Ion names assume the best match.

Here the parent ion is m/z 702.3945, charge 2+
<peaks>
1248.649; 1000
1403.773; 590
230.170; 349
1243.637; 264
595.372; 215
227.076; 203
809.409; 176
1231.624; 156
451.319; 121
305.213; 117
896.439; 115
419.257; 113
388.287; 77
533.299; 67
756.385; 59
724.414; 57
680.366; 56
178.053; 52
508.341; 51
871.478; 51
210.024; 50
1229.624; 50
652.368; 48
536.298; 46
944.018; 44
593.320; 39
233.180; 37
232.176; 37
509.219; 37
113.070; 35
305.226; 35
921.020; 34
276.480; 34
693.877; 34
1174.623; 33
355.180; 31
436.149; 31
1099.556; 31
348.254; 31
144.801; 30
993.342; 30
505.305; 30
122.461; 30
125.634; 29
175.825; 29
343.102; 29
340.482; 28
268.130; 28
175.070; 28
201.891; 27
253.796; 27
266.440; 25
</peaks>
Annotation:
ion	m/z
y1	451.319
y2	508.341
y3	595.372
y4	724.414
y5	871.478
b1	419.257
b2	533.299
b3	680.366
b4	809.409
b5	896.439
a2	505.305
a3	652.368
prec-NH3(2+)	693.877
prec	1403.773
tag ion	305.213
Top hit: (tmtpro)-NNFESGK(tmtpro)
Confidence: firm, 99%
Chemical formula: C49[13C]14H100N12[15N]4O19
Mass error: +3.0 ppm
Matched intensity: 37%
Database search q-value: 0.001

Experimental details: The peptides result from digestion with trypsin. Acquisition instrument: Orbitrap Exploris 480. Fragment peaks have been charge-reduced to 1+ wherever their charge could be determined.